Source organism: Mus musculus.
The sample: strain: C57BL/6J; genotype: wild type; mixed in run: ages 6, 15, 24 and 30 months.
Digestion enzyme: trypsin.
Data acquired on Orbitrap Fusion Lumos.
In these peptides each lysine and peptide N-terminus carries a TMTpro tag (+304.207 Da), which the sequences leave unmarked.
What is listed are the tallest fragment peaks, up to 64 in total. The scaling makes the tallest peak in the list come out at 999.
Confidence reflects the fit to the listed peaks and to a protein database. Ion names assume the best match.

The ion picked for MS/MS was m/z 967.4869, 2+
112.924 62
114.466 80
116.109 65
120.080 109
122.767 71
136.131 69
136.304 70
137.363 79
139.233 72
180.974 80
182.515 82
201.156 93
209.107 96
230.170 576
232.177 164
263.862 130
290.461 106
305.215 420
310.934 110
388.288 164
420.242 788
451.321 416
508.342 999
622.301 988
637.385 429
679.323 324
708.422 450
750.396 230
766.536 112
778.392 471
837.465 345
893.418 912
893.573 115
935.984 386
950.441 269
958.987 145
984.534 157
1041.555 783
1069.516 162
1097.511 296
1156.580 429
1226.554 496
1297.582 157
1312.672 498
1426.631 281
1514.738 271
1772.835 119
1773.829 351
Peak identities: 451.321 is y1 | 508.342 is y2 | 637.385 is y3 | 708.422 is y4 | 837.465 is y5 | 984.534 is y6 | 1041.555 is y7 | 1156.580 is y8 | 1312.672 is y10 | 1514.738 is y12 | 420.242 is b1 | 622.301 is b3 | 679.323 is b4 | 778.392 is b5 | 893.418 is b6 | 950.441 is b7 | 1097.511 is b8 | 1226.554 is b9 | 1297.582 is b10 | 1426.631 is b11 | 750.396 is a5 | 1069.516 is a8 | 120.080 is immonium F | 305.215 is cleaved tag
First choice: DSDGVDGFEAEGK
Probability correct: 0.99
Modifications: only the fixed ones
Explained intensity: 76%
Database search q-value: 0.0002
Protein's organism: Mus musculus